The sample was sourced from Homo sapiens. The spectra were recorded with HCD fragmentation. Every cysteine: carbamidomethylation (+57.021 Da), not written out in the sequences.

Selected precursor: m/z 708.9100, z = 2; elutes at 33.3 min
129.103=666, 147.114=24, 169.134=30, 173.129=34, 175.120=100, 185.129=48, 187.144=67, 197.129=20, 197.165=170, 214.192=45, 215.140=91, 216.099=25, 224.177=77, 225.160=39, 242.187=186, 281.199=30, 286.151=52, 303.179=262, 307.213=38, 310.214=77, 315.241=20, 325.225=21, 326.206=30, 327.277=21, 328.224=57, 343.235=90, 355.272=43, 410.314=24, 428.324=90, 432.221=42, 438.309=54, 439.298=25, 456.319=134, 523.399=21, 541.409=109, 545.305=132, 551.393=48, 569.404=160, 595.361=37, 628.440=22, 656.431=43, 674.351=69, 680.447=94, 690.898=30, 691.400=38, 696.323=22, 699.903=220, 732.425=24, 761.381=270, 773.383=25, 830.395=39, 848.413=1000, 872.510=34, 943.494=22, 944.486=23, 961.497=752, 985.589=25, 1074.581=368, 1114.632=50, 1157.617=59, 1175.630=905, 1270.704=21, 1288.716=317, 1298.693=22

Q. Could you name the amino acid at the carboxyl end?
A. R, arginine.

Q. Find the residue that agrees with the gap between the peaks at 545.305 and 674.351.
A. Observed 129.046, residue mass 129.043, matched to glutamate (E).

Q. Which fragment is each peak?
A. y1 (175.120); y2 (303.179); y3 (432.221); y4 (545.305); y5 (674.351); y6 (761.381); y7 (848.413); y8 (961.497); y9 (1074.581); y10 (1175.630); y11 (1288.716); b2 (242.187); b3 (343.235); b4 (456.319); b5 (569.404); b6 (656.431); b8 (872.510); b9 (985.589); b10 (1114.632); y2-NH3 (286.151); y7-H2O (830.395); y8-H2O (943.494); y10-H2O (1157.617); y11-H2O (1270.704); b2-H2O (224.177); b2-NH3 (225.160); b3-H2O (325.225); b3-NH3 (326.206); b4-H2O (438.309); b5-H2O (551.393); a2 (214.192); a3 (315.241); a4 (428.324); a5 (541.409); a6 (628.440); precursor-H2O 2+ (699.903); internal-LT-CO (187.144); internal-LT-H2O (197.129); internal-LT (215.140); internal-LTL-H2O (310.214); internal-LTL (328.224)

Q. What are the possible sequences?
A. KLTLLSSELEQR
Reliability: firm, 99%